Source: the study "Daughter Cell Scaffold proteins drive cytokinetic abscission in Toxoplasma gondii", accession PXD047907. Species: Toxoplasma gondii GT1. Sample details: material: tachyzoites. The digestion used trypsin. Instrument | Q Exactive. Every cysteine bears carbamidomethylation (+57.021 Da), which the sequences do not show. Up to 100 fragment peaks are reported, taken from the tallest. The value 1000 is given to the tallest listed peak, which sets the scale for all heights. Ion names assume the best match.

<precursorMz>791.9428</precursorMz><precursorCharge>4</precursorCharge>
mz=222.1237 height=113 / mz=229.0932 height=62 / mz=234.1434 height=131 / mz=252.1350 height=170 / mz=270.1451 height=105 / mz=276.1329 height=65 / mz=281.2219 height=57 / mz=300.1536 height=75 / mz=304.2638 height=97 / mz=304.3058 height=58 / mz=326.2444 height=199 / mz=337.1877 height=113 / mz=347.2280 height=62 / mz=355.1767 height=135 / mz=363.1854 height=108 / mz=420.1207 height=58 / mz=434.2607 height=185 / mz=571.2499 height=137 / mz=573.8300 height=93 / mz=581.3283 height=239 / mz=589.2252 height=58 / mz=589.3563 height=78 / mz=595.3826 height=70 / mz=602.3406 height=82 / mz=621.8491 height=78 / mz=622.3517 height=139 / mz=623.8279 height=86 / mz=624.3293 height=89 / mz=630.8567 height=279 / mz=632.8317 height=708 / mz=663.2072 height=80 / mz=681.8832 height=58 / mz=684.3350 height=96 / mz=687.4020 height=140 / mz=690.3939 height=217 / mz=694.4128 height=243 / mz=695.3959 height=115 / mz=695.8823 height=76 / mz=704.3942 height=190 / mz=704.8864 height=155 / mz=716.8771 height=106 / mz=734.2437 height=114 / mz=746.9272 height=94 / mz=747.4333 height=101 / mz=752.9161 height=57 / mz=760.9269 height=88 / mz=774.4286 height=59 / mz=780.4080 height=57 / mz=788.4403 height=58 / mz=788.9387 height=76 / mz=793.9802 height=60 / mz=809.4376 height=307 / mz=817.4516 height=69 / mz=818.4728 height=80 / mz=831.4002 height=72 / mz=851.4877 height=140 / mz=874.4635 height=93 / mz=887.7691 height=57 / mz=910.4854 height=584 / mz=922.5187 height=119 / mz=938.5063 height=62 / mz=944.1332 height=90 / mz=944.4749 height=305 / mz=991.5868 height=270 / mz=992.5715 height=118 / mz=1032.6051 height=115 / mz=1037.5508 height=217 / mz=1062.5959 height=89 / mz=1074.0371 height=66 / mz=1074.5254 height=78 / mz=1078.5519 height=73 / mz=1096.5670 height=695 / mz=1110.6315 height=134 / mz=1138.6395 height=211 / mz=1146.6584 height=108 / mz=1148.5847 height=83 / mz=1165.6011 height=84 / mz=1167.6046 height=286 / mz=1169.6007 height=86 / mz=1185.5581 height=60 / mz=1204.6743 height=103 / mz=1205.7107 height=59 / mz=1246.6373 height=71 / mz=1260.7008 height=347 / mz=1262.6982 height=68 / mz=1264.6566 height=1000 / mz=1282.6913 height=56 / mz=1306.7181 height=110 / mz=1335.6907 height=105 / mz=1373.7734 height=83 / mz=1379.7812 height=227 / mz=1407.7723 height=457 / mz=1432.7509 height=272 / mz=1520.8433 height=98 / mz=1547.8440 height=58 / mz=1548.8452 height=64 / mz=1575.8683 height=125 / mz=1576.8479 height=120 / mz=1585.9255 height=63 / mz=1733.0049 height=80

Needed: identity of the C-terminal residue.
Lysine, written K.

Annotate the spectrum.
234.1434: y2 | 347.2280: y3 | 434.2607: y4 | 581.3283: y5 | 694.4128: y6 | 809.4376: y7 | 910.4854: y8 | 1096.5670: y9 | 1167.6046: y10 | 1264.6566: y11 | 632.8317: y11^2 | 1335.6907: y12 | 1432.7509: y13 | 716.8771: y13^2 | 326.2444: b3 | 595.3826: b6 | 1585.9255: b16 | 1733.0049: b17 | 1078.5519: y9-H2O | 1246.6373: y11-H2O | 623.8279: y11-H2O^2 | 229.0932: int. NGG | 252.1350: int. PTA-H2O | 270.1451: int. PTA | 337.1877: int. PAPA | 355.1767: int. PAW | 571.2499: int. PAWTD | 684.3350: int. PAWTDI | 624.3293: y11-H2O^2 13C

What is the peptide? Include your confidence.
VILPTAPVRPVTLNGGFPAPAWTDIFSLSK
Conf.: 0.99

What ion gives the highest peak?
The m/z 1264.6566 peak is y11, meaning the last 11 residues (PAWTDIFSLSK), charge 1+.